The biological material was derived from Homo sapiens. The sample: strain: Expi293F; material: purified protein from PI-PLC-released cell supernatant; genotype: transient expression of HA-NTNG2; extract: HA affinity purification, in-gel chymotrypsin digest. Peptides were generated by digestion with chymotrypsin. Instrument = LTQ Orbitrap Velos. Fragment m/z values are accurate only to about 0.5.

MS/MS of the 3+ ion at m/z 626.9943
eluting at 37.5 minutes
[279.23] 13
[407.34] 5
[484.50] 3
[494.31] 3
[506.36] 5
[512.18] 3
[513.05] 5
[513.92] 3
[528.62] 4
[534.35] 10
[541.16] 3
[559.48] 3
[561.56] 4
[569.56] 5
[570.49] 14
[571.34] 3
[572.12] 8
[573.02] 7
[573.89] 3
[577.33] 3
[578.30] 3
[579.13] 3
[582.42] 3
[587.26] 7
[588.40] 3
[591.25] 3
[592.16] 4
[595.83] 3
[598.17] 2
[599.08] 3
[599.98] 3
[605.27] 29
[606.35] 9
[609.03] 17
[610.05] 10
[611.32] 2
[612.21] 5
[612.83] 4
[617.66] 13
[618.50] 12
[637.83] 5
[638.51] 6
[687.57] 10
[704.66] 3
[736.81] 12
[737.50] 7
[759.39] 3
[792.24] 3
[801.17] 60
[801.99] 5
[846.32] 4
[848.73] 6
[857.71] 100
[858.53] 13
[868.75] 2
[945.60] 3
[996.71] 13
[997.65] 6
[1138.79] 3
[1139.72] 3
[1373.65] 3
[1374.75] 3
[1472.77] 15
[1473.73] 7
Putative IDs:
  TSDSDVPSGVTEVVVKLF: 99%
PTMs: none | Chemical formula: C83H135N19O30 | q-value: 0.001 | Peptide ends: one end was not made by the enzyme
Fragment annotation:
  279.23 y2
  407.34 y3
  605.27 b6 or y5
  687.57 y13^2 or b14^2
  704.66 y6
  736.81 b15^2
  801.17 b16^2
  857.71 b17^2
  945.60 b10
  1373.65 b14
  1374.75 b14 iso1
  1472.77 b15
  1473.73 b15 iso1